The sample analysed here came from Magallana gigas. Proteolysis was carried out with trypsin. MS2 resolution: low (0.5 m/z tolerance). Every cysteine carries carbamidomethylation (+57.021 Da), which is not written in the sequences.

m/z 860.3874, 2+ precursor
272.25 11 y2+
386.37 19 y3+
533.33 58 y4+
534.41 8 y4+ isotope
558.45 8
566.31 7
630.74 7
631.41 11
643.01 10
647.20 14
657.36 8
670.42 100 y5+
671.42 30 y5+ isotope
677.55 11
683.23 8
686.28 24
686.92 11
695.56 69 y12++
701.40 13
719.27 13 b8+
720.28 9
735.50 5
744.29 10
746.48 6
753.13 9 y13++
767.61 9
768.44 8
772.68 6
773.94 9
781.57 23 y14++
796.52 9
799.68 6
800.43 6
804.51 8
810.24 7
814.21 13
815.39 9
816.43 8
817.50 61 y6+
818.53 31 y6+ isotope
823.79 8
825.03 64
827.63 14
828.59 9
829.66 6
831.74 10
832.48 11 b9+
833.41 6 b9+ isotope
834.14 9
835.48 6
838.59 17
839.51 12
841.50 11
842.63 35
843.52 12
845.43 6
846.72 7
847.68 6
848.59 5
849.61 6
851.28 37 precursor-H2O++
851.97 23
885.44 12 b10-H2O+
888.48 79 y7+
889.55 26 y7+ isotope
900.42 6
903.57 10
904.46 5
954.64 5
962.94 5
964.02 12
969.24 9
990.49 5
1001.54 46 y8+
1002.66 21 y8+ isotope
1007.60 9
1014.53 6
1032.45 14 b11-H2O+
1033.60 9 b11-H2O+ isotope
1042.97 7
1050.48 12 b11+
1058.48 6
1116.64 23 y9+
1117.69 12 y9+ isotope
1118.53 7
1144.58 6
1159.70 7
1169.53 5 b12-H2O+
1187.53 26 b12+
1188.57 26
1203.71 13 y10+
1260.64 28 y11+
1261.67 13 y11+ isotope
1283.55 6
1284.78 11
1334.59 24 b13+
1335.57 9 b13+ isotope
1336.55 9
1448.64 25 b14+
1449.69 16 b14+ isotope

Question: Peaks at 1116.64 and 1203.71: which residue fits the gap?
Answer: The interval measures 87.07 and matches serine (S), residue mass 87.03.

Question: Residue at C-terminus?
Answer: R (arginine).

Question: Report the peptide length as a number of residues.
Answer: The peptide is 16 residues long.

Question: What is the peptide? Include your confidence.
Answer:
1) TGGDEGSDIAFHFNPR (prob. 0.99)

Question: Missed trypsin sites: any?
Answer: Zero missed sites.

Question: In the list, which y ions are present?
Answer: y2, y3, y4, y5, y6, y7, y8, y9, y10, y11, y12, y13 and y14.